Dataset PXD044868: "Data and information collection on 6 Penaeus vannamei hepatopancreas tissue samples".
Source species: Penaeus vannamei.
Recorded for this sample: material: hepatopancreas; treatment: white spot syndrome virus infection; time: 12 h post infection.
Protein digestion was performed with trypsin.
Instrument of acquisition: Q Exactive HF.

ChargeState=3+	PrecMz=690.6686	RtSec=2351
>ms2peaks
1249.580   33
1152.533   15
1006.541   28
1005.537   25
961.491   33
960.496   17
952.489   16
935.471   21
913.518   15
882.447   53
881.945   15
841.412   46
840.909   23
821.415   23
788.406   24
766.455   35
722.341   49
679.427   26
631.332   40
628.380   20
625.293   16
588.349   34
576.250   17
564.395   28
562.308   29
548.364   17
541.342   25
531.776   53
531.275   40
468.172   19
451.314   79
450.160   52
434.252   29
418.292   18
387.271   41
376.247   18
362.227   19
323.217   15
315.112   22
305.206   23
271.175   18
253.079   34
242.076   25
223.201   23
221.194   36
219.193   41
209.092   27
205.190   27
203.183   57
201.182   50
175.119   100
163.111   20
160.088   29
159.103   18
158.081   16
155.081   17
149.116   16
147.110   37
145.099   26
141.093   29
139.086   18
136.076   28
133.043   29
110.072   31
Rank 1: [+304.2054]-EGAC[+57.0215]VPGC[+57.0215]FC[+57.0215]SPGLVR
Match confidence: 99%
Mods: an iTRAQ 8-plex tag on the N-terminus, carbamidomethylation on C4, carbamidomethylation on C8 and carbamidomethylation on C10; Mass error: +1.9 ppm; Intensity explained: 26%; Cleavages seen: 11 of 15; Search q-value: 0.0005; Protein: Putative hemocytin (C7M84_019118, A0A3R7P7D5); Position in protein: 2518-2533; Protein's organism: Penaeus vannamei; Residues the ladder does not order: G2-A3, G7-C8, P12-G13, L14-V15
Ion assignments:
mz,ion
175.119,y1+
722.341,b4+
387.271,y3+
1249.580,y11+
133.043,imm(C(cam))
434.252,b1+
562.308,b3+
541.342,y5+
788.406,y7+
821.415,b5+
315.112,int(PGC[+57.0215])
935.471,y8+
628.380,y6+
271.175,y5++
625.293,y11++
1152.533,y10+